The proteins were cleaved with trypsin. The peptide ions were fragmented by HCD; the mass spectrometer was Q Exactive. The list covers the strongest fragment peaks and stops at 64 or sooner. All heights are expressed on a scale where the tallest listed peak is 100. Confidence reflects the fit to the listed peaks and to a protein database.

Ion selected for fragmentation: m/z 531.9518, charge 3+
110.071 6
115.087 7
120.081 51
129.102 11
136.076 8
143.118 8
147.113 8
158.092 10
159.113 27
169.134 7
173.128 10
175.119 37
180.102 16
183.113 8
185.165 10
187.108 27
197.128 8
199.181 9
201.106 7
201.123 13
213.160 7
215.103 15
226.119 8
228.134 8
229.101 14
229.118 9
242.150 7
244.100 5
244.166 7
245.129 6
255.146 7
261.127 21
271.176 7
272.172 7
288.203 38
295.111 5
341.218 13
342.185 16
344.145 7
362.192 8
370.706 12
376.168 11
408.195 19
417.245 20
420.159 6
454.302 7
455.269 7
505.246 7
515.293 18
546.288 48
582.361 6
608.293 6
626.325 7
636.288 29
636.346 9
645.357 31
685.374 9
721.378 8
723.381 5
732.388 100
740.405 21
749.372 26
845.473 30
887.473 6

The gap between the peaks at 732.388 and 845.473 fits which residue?
It works out to 113.085, which fits leucine or isoleucine (L/I) (residue mass 113.084).

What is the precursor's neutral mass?
1592.834 Da, i.e. (m/z − 1.00728) × 3.

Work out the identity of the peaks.
* 175.119 = y1 +R
* 288.203 = y2 +I
* 417.245 = y3 +E
* 546.288 = y4 +E
* 645.357 = y5 +V
* 732.388 = y6 +S
* 845.473 = y7 +I
* 261.127 = b2 +IM(+15.99)
* 408.195 = b3 +F
* 505.246 = b4 +P
* 636.288 = b5 +M
* 749.372 = b6 +I
* 158.092 = y1-NH3
* 271.176 = y2-NH3
* 197.128 = b2-CH4SO
* 685.374 = b6-CH4SO
* 608.293 = a5
* 721.378 = a6
* 159.113 = internal SV-CO
* 173.128 = internal IS-CO
* 183.113 = internal IS-H2O
* 187.108 = internal SV
* 201.106 = internal PM-CO
* 201.123 = internal IS
* 229.101 = internal PM
* 229.118 = internal VE
* 245.129 = internal FP
* 295.111 = internal M(+15.99)F
* 342.185 = internal PMI
* 376.168 = internal FPM
* 455.269 = internal PMII
* 120.081 = imm(F)

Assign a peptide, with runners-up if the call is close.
{"IM(+15.99)FPMIISVEEIR": "99%"}
Probable co-eluting peptide: IVQIIGAVVDVEFPQGSVPR, 4+, precursor 531.55. Ions: b2 213.160, y2 272.172, b3 341.218, b4 454.302, y5 515.293, y7 740.405, y8 887.473